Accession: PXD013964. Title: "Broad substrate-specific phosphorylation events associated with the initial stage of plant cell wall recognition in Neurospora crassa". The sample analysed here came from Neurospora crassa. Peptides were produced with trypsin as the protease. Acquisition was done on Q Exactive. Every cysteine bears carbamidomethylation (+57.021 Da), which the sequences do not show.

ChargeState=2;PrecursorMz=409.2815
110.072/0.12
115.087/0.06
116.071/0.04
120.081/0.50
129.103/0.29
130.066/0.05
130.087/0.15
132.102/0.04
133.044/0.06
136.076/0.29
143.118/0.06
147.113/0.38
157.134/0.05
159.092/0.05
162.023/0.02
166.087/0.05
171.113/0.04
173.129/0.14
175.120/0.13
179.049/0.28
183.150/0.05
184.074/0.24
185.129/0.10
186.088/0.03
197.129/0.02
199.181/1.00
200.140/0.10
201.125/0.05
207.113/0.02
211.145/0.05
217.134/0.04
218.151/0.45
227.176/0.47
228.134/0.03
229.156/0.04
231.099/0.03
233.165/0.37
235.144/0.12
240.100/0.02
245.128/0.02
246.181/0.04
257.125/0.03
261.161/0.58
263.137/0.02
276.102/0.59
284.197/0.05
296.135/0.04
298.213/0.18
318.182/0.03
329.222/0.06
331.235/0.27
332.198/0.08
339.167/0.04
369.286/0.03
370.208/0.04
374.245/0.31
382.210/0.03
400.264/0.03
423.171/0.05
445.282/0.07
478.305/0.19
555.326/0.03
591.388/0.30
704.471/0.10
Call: LLLFIAK
ID confidence: 0.99
Theoretical neutral mass: 816.5473 Da; Matched intensity: 63%; Source protein: Phosphatidate cytidylyltransferase (NCU09643, Q7S279); Protein positions: 420-426; Species: Neurospora crassa; Order not shown by the fragments: none
Annotation:
| m/z | ion |
|---|---|
| 120.081 | Imm-F |
| 129.103 | y(1)-18 |
| 130.087 | y(1)-17 |
| 147.113 | y(1) |
| 157.134 | internal IA-28 |
| 185.129 | internal IA |
| 199.181 | a(2) |
| 200.140 | y(2)-18 |
| 201.125 | y(2)-17 |
| 218.151 | y(2) |
| 227.176 | b(2) |
| 233.165 | internal LF-28 |
| 261.161 | internal LF |
| 331.235 | y(3) |
| 332.198 | internal FIA |
| 374.245 | internal LLF |
| 445.282 | internal LFIA |
| 478.305 | y(4) |
| 591.388 | y(5) |
| 704.471 | y(6) |